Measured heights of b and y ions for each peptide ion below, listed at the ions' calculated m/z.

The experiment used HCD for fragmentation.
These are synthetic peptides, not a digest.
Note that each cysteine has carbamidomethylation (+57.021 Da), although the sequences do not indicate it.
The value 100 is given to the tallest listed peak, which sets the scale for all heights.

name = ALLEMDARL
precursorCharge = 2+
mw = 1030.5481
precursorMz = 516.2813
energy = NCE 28
# Mass	intensity %	ion
132.102	52	y1
185.128	50	b2
298.213	14	b3
359.240	25	y3
424.221	13	y7(2+)
427.255	7	b4
450.734	8	b8(2+)
474.267	21	y4
605.308	63	y5
734.350	100	y6
847.434	97	y7
900.461	8	b8

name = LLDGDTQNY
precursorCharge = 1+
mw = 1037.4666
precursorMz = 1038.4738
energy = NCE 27
# Mass	intensity %	ion
182.081	8	y1
227.175	13	b2
296.124	25	y2
342.202	11	b3
399.224	5	b4
424.183	45	y3
514.251	53	b5
525.230	39	y4
615.298	47	b6
640.257	7	y5
697.279	13	y6
743.357	100	b7
812.306	31	y7
857.400	86	b8
925.390	11	y8

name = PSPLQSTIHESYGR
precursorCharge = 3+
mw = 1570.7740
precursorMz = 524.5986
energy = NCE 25
# Mass	intensity %	ion
175.119	1	y1
185.092	18	b2
232.140	1	y2
374.672	5	y6(2+)
481.259	2	b9(2+)
482.236	3	y4
523.287	1	b5
525.254	10	y9(2+)
545.780	1	b10(2+)
589.283	11	y10(2+)
611.278	5	y5
645.826	9	y11(2+)
694.352	100	y12(2+)
711.367	1	b7
737.868	24	y13(2+)
748.337	6	y6
861.421	1	y7
962.469	1	y8
1049.501	3	y9
1177.560	2	y10

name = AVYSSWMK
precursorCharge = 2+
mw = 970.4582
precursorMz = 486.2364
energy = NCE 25
# Mass	intensity %	ion
147.113	2	y1
171.113	22	b2
278.153	3	y2
334.176	2	b3
401.184	10	y6(2+)
421.208	1	b4
450.718	1	y7(2+)
464.233	2	y3
551.265	7	y4
638.297	22	y5
801.360	100	y6
900.428	2	y7

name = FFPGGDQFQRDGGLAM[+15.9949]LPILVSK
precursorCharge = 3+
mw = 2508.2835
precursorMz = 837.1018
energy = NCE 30
# Mass	intensity %	ion
147.113	25	y1
234.145	67	y2
295.144	48	b2
333.213	30	y3
446.297	28	y4
656.434	58	y6
743.427	12	y14(2+)
769.518	17	y7
807.456	8	y15(2+)
880.990	14	y16(2+)
916.554	16	y8
945.019	21	y17(2+)
987.591	17	y9
1002.533	9	y18(2+)
1031.043	16	y19(2+)
1059.554	42	y20(2+)
1108.081	100	y21(2+)

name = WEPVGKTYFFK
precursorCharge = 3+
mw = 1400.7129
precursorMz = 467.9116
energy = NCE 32
# Mass	intensity %	ion
147.113	51	y1
221.128	1	y3(2+)
294.181	53	y2
316.129	33	b2
353.184	1	y5(2+)
413.182	4	b3
417.231	5	y6(2+)
441.250	40	y3
445.742	17	y7(2+)
495.276	23	y8(2+)
543.803	85	y9(2+)
604.313	31	y4
608.324	4	y10(2+)
697.367	2	b6
705.361	51	y5
798.414	1	b7
833.456	10	y6
890.477	100	y7
989.545	33	y8

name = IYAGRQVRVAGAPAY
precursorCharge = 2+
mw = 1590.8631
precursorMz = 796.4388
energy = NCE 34
# Mass	intensity %	ion
182.081	8	y1
253.118	17	y2
277.155	34	b2
348.192	6	b3
350.171	100	y3
405.213	1	b4
421.208	7	y4
472.775	26	b8(2+)
478.230	1	y5
522.309	3	b9(2+)
557.828	5	b10(2+)
561.314	14	b5
586.338	15	b11(2+)
594.336	4	y11(2+)
621.857	21	b12(2+)
622.847	6	y12(2+)
658.365	11	y13(2+)
670.383	7	b13(2+)
689.373	3	b6
705.902	12	b14(2+)
739.897	8	y14(2+)
788.441	8	b7
804.436	7	y8
903.505	7	y9
944.542	1	b8
1031.563	11	y10
1171.669	1	b11
1242.707	1	b12
1244.686	1	y12
1315.723	2	y13

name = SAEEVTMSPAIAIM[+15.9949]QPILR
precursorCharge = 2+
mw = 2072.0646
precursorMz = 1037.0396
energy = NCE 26
# Mass	intensity %	ion
159.076	1	b2
175.119	3	y1
288.119	4	b3
288.203	1	y2
417.162	17	b4
498.340	11	y4
516.230	16	b5
617.278	15	b6
619.868	2	y11(2+)
626.398	7	y5
663.384	2	y12(2+)
748.318	11	b7
773.434	13	y6
779.428	1	y14(2+)
828.962	3	y15(2+)
835.350	23	b8
886.518	12	y7
957.555	34	y8
1003.440	3	b10
1070.639	9	y9
1116.524	4	b11
1141.676	3	y10
1187.561	3	b12
1238.729	100	y11
1300.645	2	b13
1325.761	60	y12
1447.681	1	b14
1456.802	13	y13
1557.849	19	y14
1656.918	1	y15

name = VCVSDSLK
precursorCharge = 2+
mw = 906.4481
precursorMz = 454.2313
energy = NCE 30
# Mass	intensity %	ion
147.113	34	y1
260.106	48	b2
260.197	6	y2
347.229	10	y3
359.175	5	b3
404.697	22	y7(2+)
462.256	7	y4
549.288	49	y5
648.356	100	y6
808.387	71	y7

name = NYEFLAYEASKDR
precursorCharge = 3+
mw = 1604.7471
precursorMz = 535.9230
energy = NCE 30
# Mass	intensity %	ion
175.119	30	y1
278.114	31	b2
290.146	4	y2
353.180	6	y6(2+)
407.156	20	b3
418.241	10	y3
434.712	43	y7(2+)
470.230	100	y8(2+)
505.273	32	y4
526.772	91	y9(2+)
576.310	57	y5
600.306	91	y10(2+)
664.828	77	y11(2+)
705.353	63	y6
746.359	13	y12(2+)
868.416	83	y7
939.453	88	y8
1052.537	26	y9

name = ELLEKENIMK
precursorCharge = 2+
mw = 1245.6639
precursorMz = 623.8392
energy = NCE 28
# Mass	intensity %	ion
147.113	54	y1
243.134	89	b2
278.153	48	y2
356.218	14	b3
381.713	4	y6(2+)
391.237	5	y3
428.724	2	b7(2+)
446.234	9	y7(2+)
485.261	19	b4
485.266	19	b8(2+)
502.776	100	y8(2+)
505.280	18	y4
559.318	46	y9(2+)
613.356	3	b5
634.323	38	y5
742.398	6	b6
762.418	62	y6
856.441	17	b7
891.460	77	y7
969.525	38	b8
1004.544	77	y8
1100.566	13	b9

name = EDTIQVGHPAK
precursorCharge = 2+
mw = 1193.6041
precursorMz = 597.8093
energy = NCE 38
# Mass	intensity %	ion
147.113	17	y1
218.150	14	y2
245.077	33	b2
315.203	100	y3
346.124	27	b3
368.709	1	y7(2+)
425.251	1	y8(2+)
452.262	7	y4
459.209	2	b4
509.283	29	y5
587.267	1	b5
608.352	32	y6
736.410	20	y7
849.494	11	y8
880.416	1	b8
950.542	5	y9
1065.569	1	y10